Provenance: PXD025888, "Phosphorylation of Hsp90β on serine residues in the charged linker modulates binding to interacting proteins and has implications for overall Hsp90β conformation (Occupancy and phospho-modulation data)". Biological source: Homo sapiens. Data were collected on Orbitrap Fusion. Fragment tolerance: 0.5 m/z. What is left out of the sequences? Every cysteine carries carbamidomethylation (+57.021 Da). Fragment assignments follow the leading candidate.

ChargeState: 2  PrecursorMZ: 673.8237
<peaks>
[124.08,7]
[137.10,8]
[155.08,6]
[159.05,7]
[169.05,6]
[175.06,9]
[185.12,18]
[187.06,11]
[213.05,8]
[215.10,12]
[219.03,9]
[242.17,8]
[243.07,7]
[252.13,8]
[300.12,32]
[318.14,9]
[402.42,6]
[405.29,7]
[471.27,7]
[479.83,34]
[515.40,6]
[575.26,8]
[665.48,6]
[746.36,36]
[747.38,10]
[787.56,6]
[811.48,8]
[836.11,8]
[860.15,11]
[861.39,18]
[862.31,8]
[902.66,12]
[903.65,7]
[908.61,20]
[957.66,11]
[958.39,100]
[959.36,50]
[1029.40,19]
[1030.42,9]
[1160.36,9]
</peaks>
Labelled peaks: 159.05 [a2] | 169.05 [b2-H2O] | 185.12 [y1] | 187.06 [b2] | 300.12 [b3-H2O] | 318.14 [b3] | 479.83 [y9 2+] | 515.40 [y10 2+] | 575.26 [y5] | 746.36 [y7] | 747.38 [y7 13C] | 861.39 [y8] | 862.31 [y8 13C] | 958.39 [y9] | 959.36 [y9 13C] | 1029.40 [y10] | 1030.42 [y10 13C] | 1160.36 [y11]
Rank 1: VSMAPDGNGGLYR(+10.01) 99%
Molecular formula: C50[13C]6H89N13[15N]4O19S
Theoretical neutral mass: 1345.6324 Da
Share of listed intensity explained: 67%
Bond coverage: 7 of 12
Source protein: UDP-N-acetylhexosamine pyrophosphorylase (UAP1, Q16222)
Residues: 216-228
Taxon: Homo sapiens
Residues the ladder does not order: V1-S2, G7-N8, G9-Y12